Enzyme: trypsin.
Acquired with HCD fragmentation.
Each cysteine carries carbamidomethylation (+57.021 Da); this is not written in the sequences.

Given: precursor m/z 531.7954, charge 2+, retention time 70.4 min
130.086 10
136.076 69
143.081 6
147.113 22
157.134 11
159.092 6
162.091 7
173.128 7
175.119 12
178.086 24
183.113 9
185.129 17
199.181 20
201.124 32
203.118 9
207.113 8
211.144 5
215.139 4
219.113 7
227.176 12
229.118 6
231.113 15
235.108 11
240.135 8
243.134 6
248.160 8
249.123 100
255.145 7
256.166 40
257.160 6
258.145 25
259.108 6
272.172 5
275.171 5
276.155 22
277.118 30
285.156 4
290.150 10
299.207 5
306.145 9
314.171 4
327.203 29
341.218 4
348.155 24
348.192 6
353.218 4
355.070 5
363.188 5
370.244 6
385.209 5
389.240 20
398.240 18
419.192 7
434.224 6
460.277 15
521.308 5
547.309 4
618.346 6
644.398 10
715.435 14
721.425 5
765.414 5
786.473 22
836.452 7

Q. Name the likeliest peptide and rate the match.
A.
1) (+42.01)-AYAALAALEK, probability 0.99

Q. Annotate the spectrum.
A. 147.113 [y1], 276.155 [y2], 389.240 [y3], 460.277 [y4], 644.398 [y6], 715.435 [y7], 786.473 [y8], 277.118 [b2], 348.155 [b3], 419.192 [b4], 130.086 [y1-NH3], 258.145 [y2-H2O], 259.108 [b2-H2O], 249.123 [a2], 143.081 [AA internal], 157.134 [AL-CO internal], 185.129 [AL internal], 207.113 [YA-CO internal], 215.139 [LE-CO internal], 235.108 [YA internal], 243.134 [LE internal], 256.166 [AAL internal], 306.145 [YAA internal], 314.171 [ALE internal], 327.203 [AALA internal], 385.209 [AALE internal], 136.076 [Imm-Y]